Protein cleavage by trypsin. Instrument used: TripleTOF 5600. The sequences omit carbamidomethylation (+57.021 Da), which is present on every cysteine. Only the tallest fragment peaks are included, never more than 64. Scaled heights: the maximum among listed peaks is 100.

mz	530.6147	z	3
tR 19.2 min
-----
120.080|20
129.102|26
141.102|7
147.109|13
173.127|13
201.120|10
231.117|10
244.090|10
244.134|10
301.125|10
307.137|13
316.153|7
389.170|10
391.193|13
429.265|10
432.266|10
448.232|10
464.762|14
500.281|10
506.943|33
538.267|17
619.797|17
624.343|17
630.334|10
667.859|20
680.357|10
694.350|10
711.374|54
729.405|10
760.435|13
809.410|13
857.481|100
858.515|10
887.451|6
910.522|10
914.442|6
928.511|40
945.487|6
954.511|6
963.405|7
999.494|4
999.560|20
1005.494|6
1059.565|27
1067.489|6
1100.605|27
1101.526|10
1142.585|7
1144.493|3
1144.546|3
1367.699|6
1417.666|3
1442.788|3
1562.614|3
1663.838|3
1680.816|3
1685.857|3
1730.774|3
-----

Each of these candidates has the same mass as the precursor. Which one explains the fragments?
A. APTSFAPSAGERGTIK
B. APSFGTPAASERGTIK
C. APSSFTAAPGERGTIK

Option C, APSSFTAAPGERGTIK. The number of matched b and y ions is 2 for A, 2 for B and 10 for C.

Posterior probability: 99%
Marked peaks: 857.481 y8; 711.374 y14++; 928.511 y9; 1100.605 y11; 129.102 y1-H2O; 999.560 y10; 120.080 imm. F; 667.859 y13++; 624.343 y12++; 464.762 y9++; 760.435 y7; 201.120 y4-NH3++; 500.281 y10++; 910.522 y9-H2O; 141.102 a2